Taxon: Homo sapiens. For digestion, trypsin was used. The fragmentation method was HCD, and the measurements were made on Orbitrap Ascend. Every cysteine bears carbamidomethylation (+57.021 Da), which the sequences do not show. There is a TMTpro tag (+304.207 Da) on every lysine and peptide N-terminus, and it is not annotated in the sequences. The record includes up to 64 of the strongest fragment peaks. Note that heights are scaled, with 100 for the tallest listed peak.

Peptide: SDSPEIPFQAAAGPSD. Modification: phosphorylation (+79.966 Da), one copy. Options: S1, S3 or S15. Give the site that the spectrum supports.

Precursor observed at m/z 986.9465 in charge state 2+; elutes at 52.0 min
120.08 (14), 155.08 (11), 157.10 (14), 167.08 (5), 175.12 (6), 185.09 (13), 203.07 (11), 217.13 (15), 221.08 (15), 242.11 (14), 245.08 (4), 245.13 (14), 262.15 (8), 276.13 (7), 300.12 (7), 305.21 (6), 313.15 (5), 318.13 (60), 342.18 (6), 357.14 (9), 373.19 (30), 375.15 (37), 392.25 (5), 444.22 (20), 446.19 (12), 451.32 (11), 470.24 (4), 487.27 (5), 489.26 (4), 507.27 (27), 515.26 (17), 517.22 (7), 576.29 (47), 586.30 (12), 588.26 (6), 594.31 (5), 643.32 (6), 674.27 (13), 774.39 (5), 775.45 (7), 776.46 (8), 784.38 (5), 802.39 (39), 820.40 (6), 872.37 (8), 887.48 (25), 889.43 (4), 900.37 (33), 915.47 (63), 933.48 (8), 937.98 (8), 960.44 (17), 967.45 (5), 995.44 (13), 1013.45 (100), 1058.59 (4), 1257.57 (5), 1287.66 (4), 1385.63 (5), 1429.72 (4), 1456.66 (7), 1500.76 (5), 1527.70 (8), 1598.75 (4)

A fit to b1 at 392.25 and b2 at 507.27 is obtained with S3 and not with S1. Agreement with y3 at 318.13, y4 at 375.15 and b6 at 1013.45 is found for S3 but not for S15. S3 is the modified position, so the peptide reads SDS(ph)PEIPFQAAAGPSD.

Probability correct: 99%
Peak annotations:
ion	m/z
y2	221.08
y3	318.13
y4	375.15
y5	446.19
y6	517.22
y7	588.26
y10	960.44
b1	392.25
b2	507.27
b3	674.27
b5	900.37
b6	1013.45
b8	1257.57
b9	1385.63
b10	1456.66
b11	1527.70
b12	1598.75
y2-H2O	203.07
y3-H2O	300.12
y4-H2O	357.14
b2-H2O	489.26
b3-H3PO4	576.29
b5-H3PO4	802.39
b6-H3PO4	915.47
b6-H2O	995.44
b9-H3PO4	1287.66
b11-H3PO4	1429.72
b12-H3PO4	1500.76
a5	872.37
int(GP)	155.08
int(PS-CO)	157.10
int(PS-H2O)	167.08
int(PS)	185.09
int(PF-CO)	217.13
int(GPS)	242.11
int(PF)	245.13
int(FQ)	276.13
int(AGPS)	313.15
int(QAAA)	342.18
int(PFQ)	373.19
int(PFQA)	444.22
int(PFQAA)	515.26
int(PFQAAA)	586.30
F immonium	120.08
cleaved tag	305.21